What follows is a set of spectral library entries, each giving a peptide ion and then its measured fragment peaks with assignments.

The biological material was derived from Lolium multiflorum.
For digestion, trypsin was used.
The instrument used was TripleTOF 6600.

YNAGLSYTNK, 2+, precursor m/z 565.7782
136.073 14 Imm-Y
233.078 14
261.096 14 b2-NH3+
333.158 14
344.723 14
362.183 14
424.241 14
460.767 14
478.720 14
494.630 14
525.265 14 y4+
612.309 14 y5+
660.357 14
725.369 14 y6+
782.405 14 y7+
853.410 100
853.455 100 y8+
Posterior probability: 0.99

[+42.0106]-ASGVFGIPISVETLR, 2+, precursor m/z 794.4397
114.055 7 b1+
129.097 4
158.084 4
175.117 12 y1+
183.065 4
183.076 7 b2-H2O+
183.145 4
183.148 4
201.084 4 b2+
211.143 7
215.132 4
216.132 4
230.118 4 a3+
240.082 7
240.099 62 b3-H2O+
241.108 4
258.107 78 b3+
258.111 64
258.117 25
280.169 4 int PIS-H2O
298.175 7 int PIS
301.151 4
316.155 7 int SVE
329.178 12 a4+
329.191 7
339.172 7 b4-H2O+
357.160 30
357.172 80
357.181 39 b4+
357.191 23
389.265 14
448.220 12
504.243 12 b5+
518.290 7 y4+
533.280 7
561.244 7
561.259 12
561.269 28 b6+
561.279 14
704.376 9 y6+
896.499 7 y8-H2O+
914.454 12
914.472 12
914.489 49
914.504 97
914.522 99
914.535 100 y8+
914.548 91
914.565 67
914.581 23
1084.604 17
1084.628 35
1084.637 30 y10+
1084.646 33
1084.661 26
1084.683 14
1084.697 7
1214.715 7
1231.654 16
1231.664 20
1231.683 35
1231.699 22 y11+
1231.718 29
1231.748 12
Posterior probability: 0.99